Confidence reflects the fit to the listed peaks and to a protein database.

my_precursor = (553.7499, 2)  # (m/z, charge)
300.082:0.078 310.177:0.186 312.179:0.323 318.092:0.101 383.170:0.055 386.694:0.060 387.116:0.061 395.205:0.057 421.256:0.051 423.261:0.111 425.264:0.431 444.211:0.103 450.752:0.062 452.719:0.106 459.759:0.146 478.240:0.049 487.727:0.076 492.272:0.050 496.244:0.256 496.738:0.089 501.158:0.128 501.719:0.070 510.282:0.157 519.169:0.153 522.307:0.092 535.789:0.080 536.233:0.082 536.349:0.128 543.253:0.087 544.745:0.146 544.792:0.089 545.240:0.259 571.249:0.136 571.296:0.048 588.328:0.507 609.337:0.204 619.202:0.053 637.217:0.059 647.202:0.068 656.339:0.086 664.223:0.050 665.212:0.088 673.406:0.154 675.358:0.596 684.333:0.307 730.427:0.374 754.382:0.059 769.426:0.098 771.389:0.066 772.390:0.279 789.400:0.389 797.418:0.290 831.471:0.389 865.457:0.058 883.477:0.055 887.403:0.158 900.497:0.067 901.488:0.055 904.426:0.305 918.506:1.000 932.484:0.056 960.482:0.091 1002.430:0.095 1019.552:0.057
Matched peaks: 675.358 -> y5; 789.400 -> y6; 312.179 -> y2; 904.426 -> y7; 545.240 -> precursor-NH3²⁺; 887.403 -> y7-NH3; 544.745 -> precursor-H2O²⁺; 452.719 -> y7²⁺; 318.092 -> b3; 300.082 -> b3-H2O; 487.727 -> y8-NH3²⁺; 771.389 -> y6-H2O; 386.694 -> y6-NH3²⁺; 395.205 -> y6²⁺
Candidate peptides:
* DSDNIYSHR [fairly high]
Mods: none | Molecular formula: C45H67N15O18 | Calculated mass: 1105.4789 Da | Precursor mass error: +5.8 ppm | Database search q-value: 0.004 | Precursor neutral mass: 1105.485 Da

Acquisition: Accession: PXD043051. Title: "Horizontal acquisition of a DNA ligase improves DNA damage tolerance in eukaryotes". Sample: Adineta vaga. Sample conditions: material: whole animal soluble protein extract. Cleaved with trypsin. The experiment used timsTOF Pro as its mass spectrometer.